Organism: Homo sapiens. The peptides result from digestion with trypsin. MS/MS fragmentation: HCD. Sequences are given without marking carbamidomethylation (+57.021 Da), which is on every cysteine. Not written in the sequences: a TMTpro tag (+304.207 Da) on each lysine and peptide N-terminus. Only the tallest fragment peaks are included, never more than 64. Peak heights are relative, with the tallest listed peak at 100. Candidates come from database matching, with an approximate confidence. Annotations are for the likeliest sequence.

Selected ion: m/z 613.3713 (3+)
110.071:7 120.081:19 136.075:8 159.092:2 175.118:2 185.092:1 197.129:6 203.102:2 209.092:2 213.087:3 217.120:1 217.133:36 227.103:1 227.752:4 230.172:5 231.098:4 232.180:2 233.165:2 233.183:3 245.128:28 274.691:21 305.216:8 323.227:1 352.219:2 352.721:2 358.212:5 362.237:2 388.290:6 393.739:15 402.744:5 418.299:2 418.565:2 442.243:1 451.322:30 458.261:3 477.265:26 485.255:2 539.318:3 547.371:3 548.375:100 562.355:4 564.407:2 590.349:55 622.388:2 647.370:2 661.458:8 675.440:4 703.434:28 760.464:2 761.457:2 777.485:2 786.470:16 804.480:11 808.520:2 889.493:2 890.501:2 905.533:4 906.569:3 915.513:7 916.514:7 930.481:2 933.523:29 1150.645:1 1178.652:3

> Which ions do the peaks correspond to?
y1 +K = 451.322, y2 +P = 548.375, y2++ = 274.691, y3 +L = 661.458, b1 +G = 362.237, b2 +D = 477.265, b3 +L = 590.349, b4 +I = 703.434, b5 +T = 804.480, b6 +E = 933.523, b5-H2O = 786.470, b6-H2O = 915.513, a3 = 562.355, a4 = 675.440, a6 = 905.533, internal TE-CO = 203.102, internal EP-H2O = 209.092, internal TE-H2O = 213.087, internal PF-CO = 217.133, internal EP = 227.103, internal TE = 231.098, internal PF = 245.128, internal PFL = 358.212, imm. F = 120.081, whole tag = 305.216, b6-H2O iso1 = 916.514

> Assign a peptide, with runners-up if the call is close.
- GDLITEPFLPK	99%

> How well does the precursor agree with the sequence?
Calculated m/z 613.3688 implies an error of +4.0 ppm.